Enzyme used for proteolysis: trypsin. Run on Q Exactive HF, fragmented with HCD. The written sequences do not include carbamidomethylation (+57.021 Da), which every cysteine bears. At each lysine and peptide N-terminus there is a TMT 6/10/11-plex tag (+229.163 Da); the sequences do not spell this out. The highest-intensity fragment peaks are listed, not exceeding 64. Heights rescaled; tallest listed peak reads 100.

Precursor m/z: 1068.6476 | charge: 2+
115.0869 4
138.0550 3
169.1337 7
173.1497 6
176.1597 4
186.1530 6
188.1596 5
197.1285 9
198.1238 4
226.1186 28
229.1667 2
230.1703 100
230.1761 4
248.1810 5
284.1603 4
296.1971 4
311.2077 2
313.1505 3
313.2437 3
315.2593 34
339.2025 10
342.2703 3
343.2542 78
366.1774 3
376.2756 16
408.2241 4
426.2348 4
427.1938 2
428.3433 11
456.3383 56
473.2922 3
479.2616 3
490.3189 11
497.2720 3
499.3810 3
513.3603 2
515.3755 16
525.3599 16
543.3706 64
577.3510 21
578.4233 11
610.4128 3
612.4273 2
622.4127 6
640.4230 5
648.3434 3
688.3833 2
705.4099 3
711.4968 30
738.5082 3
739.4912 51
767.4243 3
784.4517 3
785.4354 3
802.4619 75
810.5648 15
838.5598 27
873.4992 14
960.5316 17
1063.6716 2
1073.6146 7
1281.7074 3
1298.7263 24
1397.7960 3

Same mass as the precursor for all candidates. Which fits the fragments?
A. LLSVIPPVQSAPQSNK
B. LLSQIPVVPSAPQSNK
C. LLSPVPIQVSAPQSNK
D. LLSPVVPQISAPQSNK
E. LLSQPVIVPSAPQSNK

D fits best. Compare the matched b and y ions: 10 for A, 10 for B, 13 for C, 17 for D and 10 for E.

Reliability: 0.99
Assigned peaks: 169.1337: int(PV-CO) | 197.1285: int(PV) | 198.1238: int(PQ-CO) | 226.1186: int(PQ) | 230.1703: tag ion | 284.1603: int(SPV) | 296.1971: int(PVV) | 313.1505: int(PQS) | 315.2593: a1 | 339.2025: int(PQI) | 343.2542: b1 | 376.2756: y1 | 426.2348: int(PQIS) | 427.1938: int(PQSN) | 428.3433: a2 | 456.3383: b2 | 473.2922: y2-NH3 | 490.3189: y2 | 497.2720: int(PQISA) | 515.3755: a3 | 525.3599: b3-H2O | 543.3706: b3 | 577.3510: y3 | 612.4273: a4 | 622.4127: b4-H2O | 640.4230: b4 | 688.3833: y4-NH3 | 705.4099: y4 | 711.4968: a5 | 739.4912: b5 | 784.4517: y5-H2O | 785.4354: y5-NH3 | 802.4619: y5 | 810.5648: a6 | 838.5598: b6 | 873.4992: y6 | 960.5316: y7 | 1063.6716: b8 | 1073.6146: y8 | 1281.7074: y10-NH3 | 1298.7263: y10 | 1397.7960: y11